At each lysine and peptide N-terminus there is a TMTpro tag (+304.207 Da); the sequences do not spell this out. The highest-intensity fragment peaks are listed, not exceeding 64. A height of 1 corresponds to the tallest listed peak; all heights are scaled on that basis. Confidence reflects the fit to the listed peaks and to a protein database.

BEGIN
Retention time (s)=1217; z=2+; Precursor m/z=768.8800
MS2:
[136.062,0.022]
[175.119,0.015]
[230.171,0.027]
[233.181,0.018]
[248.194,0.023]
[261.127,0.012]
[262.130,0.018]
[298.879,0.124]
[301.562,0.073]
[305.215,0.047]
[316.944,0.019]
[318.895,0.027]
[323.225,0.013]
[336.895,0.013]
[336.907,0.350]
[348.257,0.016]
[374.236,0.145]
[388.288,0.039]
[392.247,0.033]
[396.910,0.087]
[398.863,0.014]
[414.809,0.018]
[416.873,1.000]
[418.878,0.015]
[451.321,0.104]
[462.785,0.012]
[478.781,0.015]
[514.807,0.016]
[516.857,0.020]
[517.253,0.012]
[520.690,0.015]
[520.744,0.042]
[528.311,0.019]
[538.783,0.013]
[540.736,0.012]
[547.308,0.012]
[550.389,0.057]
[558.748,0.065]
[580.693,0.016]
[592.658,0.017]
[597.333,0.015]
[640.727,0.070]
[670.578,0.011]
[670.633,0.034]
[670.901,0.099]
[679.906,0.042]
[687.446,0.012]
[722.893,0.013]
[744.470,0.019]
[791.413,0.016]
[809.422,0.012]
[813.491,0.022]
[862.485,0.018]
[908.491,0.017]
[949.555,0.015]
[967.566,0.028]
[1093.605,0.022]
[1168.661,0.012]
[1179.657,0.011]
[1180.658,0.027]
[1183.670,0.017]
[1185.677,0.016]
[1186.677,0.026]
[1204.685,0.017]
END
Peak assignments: 451.321 y1 | 550.389 y2 | 305.215 whole tag | 967.566 y7-H3PO4 | 813.491 y5-H3PO4 | 744.470 y4 | 528.311 b3-H3PO4 | 687.446 y3
Leading candidate: S(+79.97)PGS(+79.97)GHVK (prob. 90%)
Modifications: phosphorylation on S1 and phosphorylation on S4 | Formula: C48[13C]14H105N13[15N]4O23P2 | Calculated monoisotopic mass: 1535.7396 Da | Bonds covered: 4 of 7 | Measured neutral mass: 1535.745 Da

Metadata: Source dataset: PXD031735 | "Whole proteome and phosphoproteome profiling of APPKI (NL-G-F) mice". The sample derives from Mus musculus. Sample conditions: material: brain. Protease used: trypsin. Recorded with HCD fragmentation (instrument: Q Exactive HF).